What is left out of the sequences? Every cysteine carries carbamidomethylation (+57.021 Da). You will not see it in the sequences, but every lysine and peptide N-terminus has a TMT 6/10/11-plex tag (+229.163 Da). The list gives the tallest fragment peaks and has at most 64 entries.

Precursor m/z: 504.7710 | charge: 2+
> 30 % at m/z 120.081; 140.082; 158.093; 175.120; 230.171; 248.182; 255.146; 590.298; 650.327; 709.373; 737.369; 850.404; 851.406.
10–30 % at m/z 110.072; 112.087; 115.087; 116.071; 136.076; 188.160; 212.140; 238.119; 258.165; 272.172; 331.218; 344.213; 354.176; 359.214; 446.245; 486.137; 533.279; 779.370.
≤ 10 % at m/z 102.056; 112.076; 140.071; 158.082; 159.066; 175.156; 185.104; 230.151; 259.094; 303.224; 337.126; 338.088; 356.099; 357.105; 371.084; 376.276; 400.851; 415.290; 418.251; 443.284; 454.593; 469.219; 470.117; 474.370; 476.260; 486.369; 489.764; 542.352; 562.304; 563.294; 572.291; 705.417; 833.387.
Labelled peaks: y1 175.120 | y2 272.172 | y4 476.260 | y5 563.294 | y6 650.327 | b1 359.214 | b2 446.245 | b3 533.279 | b4 590.298 | b5 737.369 | y1-NH3 158.093 | y2-NH3 255.146 | b4-H2O 572.291 | a1 331.218 | a2 418.251 | a4 562.304 | a5 709.373 | imm E 102.056 | imm R-NH3 112.087 | imm F 120.081 | cleaved tag 230.171
Leading candidate: ESSGFPR
Assignment confidence: almost certain, 99%
Next best: none in contention
Elemental formula: C41[13C]4H70N11[15N]O14 | Bonds covered: 6 of 6 | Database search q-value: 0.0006 | Residues whose order the peaks leave open: none

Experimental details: enzyme=trypsin. Instrument | Q Exactive HF.